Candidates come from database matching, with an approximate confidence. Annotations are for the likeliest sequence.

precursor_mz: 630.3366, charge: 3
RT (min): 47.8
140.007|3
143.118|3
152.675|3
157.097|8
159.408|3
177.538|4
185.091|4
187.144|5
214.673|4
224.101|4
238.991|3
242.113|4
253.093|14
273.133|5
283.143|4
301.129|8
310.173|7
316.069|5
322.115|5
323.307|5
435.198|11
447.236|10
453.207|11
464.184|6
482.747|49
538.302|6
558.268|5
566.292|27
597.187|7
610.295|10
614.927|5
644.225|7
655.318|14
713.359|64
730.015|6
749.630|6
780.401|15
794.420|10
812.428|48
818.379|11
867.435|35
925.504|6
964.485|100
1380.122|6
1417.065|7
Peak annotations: 157.097 is PS-CO internal, 185.091 is PS internal, 224.101 is PSG-H2O internal, 242.113 is PSG internal, 253.093 is b2, 273.133 is YH-CO internal, 301.129 is YH internal, 310.173 is y2, 322.115 is b3-H2O, 435.198 is b4-H2O, 447.236 is y3, 453.207 is b4, 482.747 is y8 2+, 566.292 is b5, 610.295 is y4, 655.318 is PSGIYH internal, 713.359 is b6, 780.401 is y6, 794.420 is b7-H2O, 812.428 is b7, 867.435 is y7, 925.504 is b8, 964.485 is y8
Leading candidate: DHSILFVLPSGIYHYK
Conf.: 99%
Modified residues: none
Elemental formula: C91H133N21O23
Calculated monoisotopic mass: 1887.9883 Da
Measured neutral mass: 1887.988 Da
Residues the ladder does not order: D1-H2, S3-I4, G11-I12, Y15-K16

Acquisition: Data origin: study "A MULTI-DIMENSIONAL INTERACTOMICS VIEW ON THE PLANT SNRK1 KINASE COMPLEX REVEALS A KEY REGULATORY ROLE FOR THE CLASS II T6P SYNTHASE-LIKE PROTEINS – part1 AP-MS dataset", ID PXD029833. The sample was obtained from Arabidopsis thaliana. Digestion: trypsin.